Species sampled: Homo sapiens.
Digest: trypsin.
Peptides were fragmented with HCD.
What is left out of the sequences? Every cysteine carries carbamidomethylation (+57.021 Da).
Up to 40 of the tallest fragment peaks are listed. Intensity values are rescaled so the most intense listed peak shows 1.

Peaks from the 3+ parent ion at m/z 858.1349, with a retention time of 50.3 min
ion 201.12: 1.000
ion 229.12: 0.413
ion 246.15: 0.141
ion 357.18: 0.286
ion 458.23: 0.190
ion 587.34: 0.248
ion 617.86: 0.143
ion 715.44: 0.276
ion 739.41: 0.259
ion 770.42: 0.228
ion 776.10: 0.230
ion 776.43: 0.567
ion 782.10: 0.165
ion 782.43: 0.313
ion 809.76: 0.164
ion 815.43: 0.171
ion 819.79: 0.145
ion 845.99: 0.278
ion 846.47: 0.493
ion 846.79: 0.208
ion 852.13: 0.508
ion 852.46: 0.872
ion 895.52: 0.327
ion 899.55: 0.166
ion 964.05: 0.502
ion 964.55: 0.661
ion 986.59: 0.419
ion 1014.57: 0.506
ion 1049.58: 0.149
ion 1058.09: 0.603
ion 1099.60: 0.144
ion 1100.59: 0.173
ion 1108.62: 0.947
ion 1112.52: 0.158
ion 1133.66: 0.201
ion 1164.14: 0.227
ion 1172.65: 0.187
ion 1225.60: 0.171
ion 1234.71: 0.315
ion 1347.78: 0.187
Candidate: DLQTSTHVETLLTFSALKRHFK
Certainty: very strong
Formula: C116H186N32O34; Theoretical neutral mass: 2571.3809 Da; Error: +0.8 ppm; Backbone bonds with an ion: 16 of 21; Protein: Disintegrin and metalloproteinase domain-containing protein 17 (ADAM17, P78536); Location: 59-80
Assigned peaks: 201.12 -> a2, 229.12 -> b2, 357.18 -> b3, 458.23 -> b4, 587.34 -> y4, 617.86 -> y10++, 715.44 -> y5, 739.41 -> y19+++, 819.79 -> y21+++, 845.99 -> y14++, 852.13 -> precursor-H2O+++, 852.46 -> precursor-NH3+++, 895.52 -> y15++, 899.55 -> y7, 964.05 -> y16++, 964.55 -> y16++ M+1, 986.59 -> y8, 1014.57 -> y17++, 1049.58 -> y18-NH3++, 1058.09 -> y18++, 1099.60 -> y19-H2O++, 1108.62 -> y19++, 1112.52 -> b10, 1133.66 -> y9, 1164.14 -> y20-NH3++, 1172.65 -> y20++, 1225.60 -> b11, 1234.71 -> y10, 1347.78 -> y11